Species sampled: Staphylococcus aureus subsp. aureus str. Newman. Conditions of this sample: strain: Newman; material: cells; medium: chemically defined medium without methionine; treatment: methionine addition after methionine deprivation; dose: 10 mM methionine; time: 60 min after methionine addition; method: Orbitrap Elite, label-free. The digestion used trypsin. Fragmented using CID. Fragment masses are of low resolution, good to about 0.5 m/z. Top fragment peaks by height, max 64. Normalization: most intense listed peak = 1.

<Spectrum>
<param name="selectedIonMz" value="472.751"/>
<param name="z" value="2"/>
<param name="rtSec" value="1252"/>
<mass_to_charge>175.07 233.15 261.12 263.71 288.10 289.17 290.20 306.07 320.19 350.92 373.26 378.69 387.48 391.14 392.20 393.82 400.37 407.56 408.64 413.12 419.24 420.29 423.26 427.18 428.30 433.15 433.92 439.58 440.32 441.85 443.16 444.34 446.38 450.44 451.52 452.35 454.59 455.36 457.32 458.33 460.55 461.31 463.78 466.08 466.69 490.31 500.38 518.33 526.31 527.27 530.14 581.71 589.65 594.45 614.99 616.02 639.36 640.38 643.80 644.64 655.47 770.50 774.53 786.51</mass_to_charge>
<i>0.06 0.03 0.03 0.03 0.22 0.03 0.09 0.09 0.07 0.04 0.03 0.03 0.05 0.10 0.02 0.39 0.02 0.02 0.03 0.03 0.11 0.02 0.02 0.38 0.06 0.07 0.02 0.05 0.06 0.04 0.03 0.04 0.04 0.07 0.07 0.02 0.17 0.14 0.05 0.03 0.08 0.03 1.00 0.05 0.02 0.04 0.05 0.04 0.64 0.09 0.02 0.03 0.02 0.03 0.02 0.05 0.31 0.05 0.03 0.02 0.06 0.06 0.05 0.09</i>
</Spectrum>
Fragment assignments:
- 463.78: parent-H2O²⁺
- 526.31: y4
- 393.82: y6²⁺
- 427.18: y3
- 639.36: y5
- 288.10: b3-H2O
- 419.24: b4
- 527.27: y4 M+1
- 786.51: y6
- 306.07: b3
- 290.20: y2
- 770.50: b7
- 428.30: y3 M+1
- 655.47: b6
- 175.07: y1
- 640.38: y5 M+1
- 500.38: b5-H2O
- 518.33: b5
- 420.29: b4 M+1
First choice: GTFIVHDR (confidence 99%)
Matched intensity: 66%
Precursor neutral mass: 943.487 Da
Stretches of unproven order: G1-T2